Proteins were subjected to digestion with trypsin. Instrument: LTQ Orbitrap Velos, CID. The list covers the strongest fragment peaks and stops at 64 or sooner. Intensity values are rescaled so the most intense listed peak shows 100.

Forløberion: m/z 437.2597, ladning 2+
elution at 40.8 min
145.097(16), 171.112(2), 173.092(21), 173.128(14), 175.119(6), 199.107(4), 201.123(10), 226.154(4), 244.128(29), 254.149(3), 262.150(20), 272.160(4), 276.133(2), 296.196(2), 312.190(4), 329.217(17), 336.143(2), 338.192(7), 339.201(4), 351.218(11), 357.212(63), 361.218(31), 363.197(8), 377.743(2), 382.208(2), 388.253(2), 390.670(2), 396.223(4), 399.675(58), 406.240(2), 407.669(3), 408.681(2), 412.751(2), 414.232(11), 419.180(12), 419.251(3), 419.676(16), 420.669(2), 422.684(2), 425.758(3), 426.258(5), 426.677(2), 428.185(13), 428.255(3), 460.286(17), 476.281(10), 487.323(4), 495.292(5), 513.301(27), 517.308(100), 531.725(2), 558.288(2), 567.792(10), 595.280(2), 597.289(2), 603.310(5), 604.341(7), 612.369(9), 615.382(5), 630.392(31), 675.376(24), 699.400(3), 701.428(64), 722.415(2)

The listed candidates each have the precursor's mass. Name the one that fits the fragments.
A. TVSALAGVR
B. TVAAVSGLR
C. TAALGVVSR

C, that is, TAALGVVSR. Counting the matched b and y ions gives 3 for A, 4 for B and 15 for C.

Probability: 99%
Peak assignments: [(145.10, "a_2"), (171.11, "int LG"), (173.09, "b_2"), (175.12, "y_1"), (244.13, "b_3"), (262.15, "y_2"), (329.22, "a_4"), (339.20, "b_4-H2O"), (351.22, "y_7++"), (357.21, "b_4"), (361.22, "y_3"), (396.22, "b_5-H2O"), (414.23, "b_5"), (428.26, "precursor-H2O++"), (460.29, "y_4"), (495.29, "b_6-H2O"), (513.30, "b_6"), (517.31, "y_5"), (612.37, "b_7"), (630.39, "y_6"), (699.40, "b_8"), (701.43, "y_7")]